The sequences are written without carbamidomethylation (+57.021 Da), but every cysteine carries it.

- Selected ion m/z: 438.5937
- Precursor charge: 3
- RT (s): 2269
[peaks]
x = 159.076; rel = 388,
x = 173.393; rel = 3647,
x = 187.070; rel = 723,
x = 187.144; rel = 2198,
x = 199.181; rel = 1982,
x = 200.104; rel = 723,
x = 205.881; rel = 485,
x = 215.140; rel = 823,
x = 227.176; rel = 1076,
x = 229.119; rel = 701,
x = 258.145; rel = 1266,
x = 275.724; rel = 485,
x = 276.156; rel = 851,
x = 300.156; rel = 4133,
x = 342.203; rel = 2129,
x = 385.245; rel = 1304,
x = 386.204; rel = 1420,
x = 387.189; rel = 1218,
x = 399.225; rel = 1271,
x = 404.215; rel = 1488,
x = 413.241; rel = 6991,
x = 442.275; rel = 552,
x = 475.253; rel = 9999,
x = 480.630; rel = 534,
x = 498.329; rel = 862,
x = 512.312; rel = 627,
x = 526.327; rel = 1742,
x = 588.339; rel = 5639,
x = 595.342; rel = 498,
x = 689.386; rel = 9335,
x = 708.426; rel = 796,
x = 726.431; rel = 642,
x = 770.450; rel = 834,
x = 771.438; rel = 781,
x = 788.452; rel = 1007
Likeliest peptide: IIDALVTLAQEK
Chance of being right: 0.99
Alternatives: none in contention
Formula: C59H104N14O19
Calculated monoisotopic mass: 1312.7602 Da
Explained intensity: 88%
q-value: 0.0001
Protein's organism: Ferrimicrobium acidiphilum
Precursor neutral mass: 1312.759 Da
Fragment ions: 276.156 y_2 +EK, 404.215 y_3 +Q, 475.253 y_4 +A, 588.339 y_5 +L, 689.386 y_6 +T, 788.452 y_7 +V, 227.176 b_2 +II, 342.203 b_3 +D, 413.241 b_4 +A, 526.327 b_5 +L, 258.145 y_2-H2O, 386.204 y_3-H2O, 387.189 y_3-NH3, 770.450 y_7-H2O, 708.426 b_7-H2O, 199.181 a_2, 385.245 a_4, 498.329 a_5, 159.076 int DA-CO, 187.070 int DA, 187.144 int TL-CO, 200.104 int AQ, 215.140 int TL, 229.119 int ID, 300.156 int IDA, 399.225 int DALV

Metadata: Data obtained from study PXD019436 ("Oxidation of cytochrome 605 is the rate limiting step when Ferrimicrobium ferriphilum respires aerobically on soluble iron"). Source organism: Ferrimicrobium acidiphilum DSM 19497. Conditions of this sample: run type: fraction series; strain: DSM 19497; material: cells; fraction: basic reverse phase fraction 04. The peptides come from proteins digested with trypsin. Mass spectrometer: Orbitrap Fusion. Fragmentation method: HCD.